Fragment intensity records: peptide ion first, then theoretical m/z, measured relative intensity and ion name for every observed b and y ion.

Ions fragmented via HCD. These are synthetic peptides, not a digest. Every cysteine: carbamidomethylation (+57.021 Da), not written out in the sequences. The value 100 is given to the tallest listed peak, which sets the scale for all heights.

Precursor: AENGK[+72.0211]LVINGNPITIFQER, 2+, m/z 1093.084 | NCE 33
175.119 23 y1
201.087 5 b2
304.162 4 y2
315.130 5 b3
372.151 8 b4
432.220 13 y3
572.267 16 b5
579.289 47 y4
640.336 9 b12²⁺
685.352 12 b6
692.373 16 y5
784.420 11 b7
793.420 27 y6
1003.557 65 y8
1117.600 12 y9
1174.621 39 y10
1288.664 94 y11
1401.749 100 y12
1500.817 52 y13
1613.901 37 y14

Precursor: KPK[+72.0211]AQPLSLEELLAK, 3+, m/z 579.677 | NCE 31
147.113 16 y1
213.639 3 b3²⁺
218.150 12 y2
226.155 2 b2
249.158 8 b4²⁺
313.187 15 b5²⁺
331.234 6 y3
361.713 29 b6²⁺
418.255 3 b7²⁺
426.271 5 b3
444.318 11 y4
461.771 4 b8²⁺
556.832 8 y10²⁺
573.361 22 y5
625.367 94 b5
702.403 28 y6
722.420 2 b6
815.487 24 y7
835.504 6 b7
902.519 100 y8
922.536 2 b8
1035.620 1 b9
1112.656 3 y10

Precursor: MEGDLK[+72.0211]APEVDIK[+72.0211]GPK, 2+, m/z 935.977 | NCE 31
147.113 16 y1
244.166 3 y2
261.090 15 b2
301.187 11 y3
318.112 3 b3
433.139 16 b4
501.303 12 y4
527.793 2 y9²⁺
546.223 7 b5
563.311 1 y10²⁺
614.387 5 y5
629.287 4 b11²⁺
663.369 1 y11²⁺
729.414 9 y6
746.339 1 b6
777.425 1 y13²⁺
828.483 6 y7
957.525 1 y8
1054.578 100 y9
1125.615 54 y10
1142.540 1 b10
1257.567 2 b11
1325.731 20 y11
1438.815 1 y12
1627.788 2 b14

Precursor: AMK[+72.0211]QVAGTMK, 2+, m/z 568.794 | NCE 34
147.113 26 y1
203.085 20 b2
278.153 23 y2
379.201 12 y3
403.201 44 b3
436.222 42 y4
467.755 26 y8²⁺
507.260 76 y5
531.260 5 b4
533.275 8 y9²⁺
606.328 88 y6
630.328 4 b5
734.387 80 y7
934.503 100 y8
1065.543 4 y9

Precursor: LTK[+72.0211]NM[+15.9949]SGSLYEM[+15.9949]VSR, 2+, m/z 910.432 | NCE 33
175.119 46 y1
262.151 51 y2
361.219 29 y3
508.255 25 y4
637.297 48 y5
800.361 73 y6
913.445 27 y7
1057.498 82 y9
1144.530 100 y10
1405.609 50 y12

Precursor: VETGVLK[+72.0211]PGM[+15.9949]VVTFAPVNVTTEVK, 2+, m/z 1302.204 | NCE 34
147.113 6 y1
229.118 15 b2
246.181 9 y2
330.166 8 b3
387.187 31 b4
476.271 11 y4
486.256 35 b5
577.319 23 y5
599.340 17 b6
676.388 7 y6
700.379 19 b13²⁺
790.430 17 y7
799.456 16 b7
953.530 3 b9
986.552 100 y9
1003.037 7 y18²⁺
1057.589 44 y10
1059.579 4 y19²⁺
1204.657 20 y11
1305.705 37 y12
1404.773 23 y13
1503.842 11 y14
1707.899 4 y16
1804.951 39 y17

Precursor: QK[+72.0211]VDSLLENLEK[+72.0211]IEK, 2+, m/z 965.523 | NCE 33
147.113 25 y1
276.155 32 y2
329.182 100 b2
389.239 40 y3
428.250 40 b3
543.277 7 b4
589.356 80 y4
718.398 52 y5
743.393 6 b6
831.482 27 y6
945.525 51 y7
1074.568 83 y8
1187.652 83 y9
1300.736 19 y10
1341.690 15 b11
1387.768 43 y11
1502.795 58 y12
1601.863 53 y13

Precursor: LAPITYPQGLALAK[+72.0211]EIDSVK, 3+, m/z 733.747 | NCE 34
147.113 33 y1
185.128 28 b2
246.181 12 y2
282.181 13 b3
333.213 29 y3
445.745 13 y7²⁺
448.240 43 y4
561.324 28 y5
659.376 10 b6
690.367 71 y6
770.933 12 y14²⁺
890.483 57 y7
941.509 40 b9
961.520 100 y8
1054.593 17 b10
1074.604 45 y9
1125.630 11 b11
1145.641 47 y10
1315.747 16 y12
1540.858 14 y14

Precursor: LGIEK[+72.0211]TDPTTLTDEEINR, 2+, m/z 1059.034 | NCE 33
171.113 5 b2
175.119 11 y1
284.197 6 b3
289.162 3 y2
402.246 7 y3
413.239 8 b4
531.289 5 y4
613.356 3 b5
644.823 2 y11²⁺
660.331 22 y5
714.403 2 b6
775.358 6 y6
829.430 5 b7
876.406 15 y7
989.490 11 y8
1090.537 9 y9
1191.585 6 y10
1288.638 100 y11
1403.665 18 y12
1504.713 20 y13
1704.829 5 y14
1833.871 2 y15

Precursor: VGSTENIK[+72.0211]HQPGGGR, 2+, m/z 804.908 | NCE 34
157.097 3 b2
175.119 7 y1
289.162 3 y3
346.183 6 y4
443.236 100 y5
454.738 3 y8²⁺
511.281 3 y9²⁺
568.302 8 y10²⁺
571.295 31 y6
588.262 6 b6
683.347 9 y12²⁺
701.346 10 b7
708.354 53 y7
726.863 7 y13²⁺
755.374 8 y14²⁺
901.463 4 b8
908.470 50 y8
1021.554 15 y9
1038.521 13 b9
1135.597 20 y10
1166.580 14 b10
1264.639 7 y11